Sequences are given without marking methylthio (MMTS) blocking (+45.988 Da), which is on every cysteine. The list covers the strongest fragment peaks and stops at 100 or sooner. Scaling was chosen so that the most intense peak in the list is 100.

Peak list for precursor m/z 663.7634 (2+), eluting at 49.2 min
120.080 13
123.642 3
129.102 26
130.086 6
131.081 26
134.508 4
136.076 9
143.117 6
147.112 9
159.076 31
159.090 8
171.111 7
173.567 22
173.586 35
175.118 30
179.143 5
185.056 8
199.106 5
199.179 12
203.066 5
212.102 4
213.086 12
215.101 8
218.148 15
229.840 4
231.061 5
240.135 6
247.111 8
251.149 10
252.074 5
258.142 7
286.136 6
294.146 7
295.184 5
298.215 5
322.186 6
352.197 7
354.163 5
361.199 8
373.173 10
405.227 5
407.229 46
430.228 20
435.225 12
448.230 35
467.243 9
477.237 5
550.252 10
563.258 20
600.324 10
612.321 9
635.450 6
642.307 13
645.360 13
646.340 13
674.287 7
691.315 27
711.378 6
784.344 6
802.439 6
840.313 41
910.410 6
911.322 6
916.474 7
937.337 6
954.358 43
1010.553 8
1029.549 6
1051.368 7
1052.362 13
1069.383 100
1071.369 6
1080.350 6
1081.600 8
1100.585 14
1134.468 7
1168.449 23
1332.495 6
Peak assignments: y1+ = 175.118 | y2+ = 361.199 | y3+ = 448.230 | y4+ = 563.258 | y5+ = 691.315 | y6+ = 840.313 | y7+ = 954.358 | y8+ = 1069.383 | y9+ = 1168.449 | b2+ = 159.076 | b3+ = 258.142 | b4+ = 373.173 | y5-NH3+ = 674.287 | y7-NH3+ = 937.337 | y8-H2O+ = 1051.368 | y8-NH3+ = 1052.362 | b3-H2O+ = 240.135 | a2+ = 131.081 | internal AV-CO = 143.117 | internal AV = 171.111 | internal DS-H2O = 185.056 | internal DS = 203.066 | internal VD = 215.101 | imm(W) = 159.090
Top hit: SAVDNCQDSWR
How sure: 0.99
PTMs: only the fixed ones | Molecular formula: C52H79N17O20S2 | Calculated monoisotopic mass: 1325.5129 Da | Mass error: -0.5 ppm | Matched intensity: 48% | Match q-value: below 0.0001 | Observed mass: 1325.512 Da | Order not fixed by the main ion series: S1-A2

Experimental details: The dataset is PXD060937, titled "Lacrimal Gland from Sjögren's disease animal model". Source species: Mus musculus. The study compares the lacrimal gland proteome of a mouse model of Sjögren's disease and aqueous-deficient dry eye with wild-type control mice. Lacrimal glands from 38-week-old male NOD-derived NOR/LtJ mice and age- and sex-matched BALB/c controls were analysed by label-free quantitative proteomics. Sample conditions: material: lacrimal gland; strain: NOR/LtJ (NOD-derived); health: Sjögren's disease model (dry eye); time: 38 weeks of age; extract: urea lysate, S-Trap tryptic digest. Digestion of the proteins employed trypsin. Instrument = Orbitrap Fusion ETD; fragmentation = HCD.